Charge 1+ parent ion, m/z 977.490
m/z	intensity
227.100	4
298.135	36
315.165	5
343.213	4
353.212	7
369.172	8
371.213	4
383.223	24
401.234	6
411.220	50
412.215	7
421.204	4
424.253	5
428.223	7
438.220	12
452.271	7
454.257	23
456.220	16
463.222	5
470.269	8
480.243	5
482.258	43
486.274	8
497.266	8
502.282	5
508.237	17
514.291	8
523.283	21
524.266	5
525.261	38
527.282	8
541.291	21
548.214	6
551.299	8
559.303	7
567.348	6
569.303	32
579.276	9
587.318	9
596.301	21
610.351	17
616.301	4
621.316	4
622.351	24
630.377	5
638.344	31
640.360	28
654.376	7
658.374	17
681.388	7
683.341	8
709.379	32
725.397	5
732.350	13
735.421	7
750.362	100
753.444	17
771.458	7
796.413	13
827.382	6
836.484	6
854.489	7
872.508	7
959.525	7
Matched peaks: 524.266 y5, 750.362 y7, 525.261 b5, 638.344 b6, 709.379 b7, 796.413 b8, 732.350 y7-H2O, 508.237 b5-NH3, 621.316 b6-NH3, 497.266 a5, 610.351 a6, 681.388 a7, 298.135 int(PEA), 411.220 int(IPEA), 482.258 int(PEAIA)
Leading candidate: NIPEAIASY (confidence 99%)
Monoisotopic mass: 976.4866 Da; Explained intensity: 46%; Order taken from the database: N1-I2, P3-E4

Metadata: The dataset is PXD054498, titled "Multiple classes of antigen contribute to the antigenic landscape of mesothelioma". Sample: Homo sapiens. The samples were not digested with a protease. Which instrument? Bruker Daltonics timsTOF series.